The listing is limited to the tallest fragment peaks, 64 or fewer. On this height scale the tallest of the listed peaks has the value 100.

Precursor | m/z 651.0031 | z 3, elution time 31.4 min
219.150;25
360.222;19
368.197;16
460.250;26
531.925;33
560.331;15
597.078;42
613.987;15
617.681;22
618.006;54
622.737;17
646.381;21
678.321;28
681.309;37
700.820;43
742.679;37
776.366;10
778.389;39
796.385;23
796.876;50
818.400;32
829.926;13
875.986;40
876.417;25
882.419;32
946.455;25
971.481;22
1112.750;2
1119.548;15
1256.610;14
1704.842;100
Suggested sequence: FVIPEQYKEEEVDAVR
P(correct): 90%
Mods: none
Elemental formula: C88H135N21O29
Calculated mass: 1949.9735 Da
Explained intensity: 24%
Backbone bonds with an ion: 4 of 15
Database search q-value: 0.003
Protein match: Cytoplasmic dynein 2 light intermediate chain 1 (D1BLIC, Q7XA07)
Location: 342-357
Organism: Chlamydomonas reinhardtii
Peak annotations: 460.25 is y4; 946.46 is y8; 796.39 is y13^2+; 1704.84 is y14; 360.22 is b3; 219.15 is a2

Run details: Source organism: Chlamydomonas reinhardtii. Recorded for this sample: material: purified mitochondria; extract: immunoprecipitation eluate. Peptides were generated by digestion with trypsin. Acquired on Q Exactive.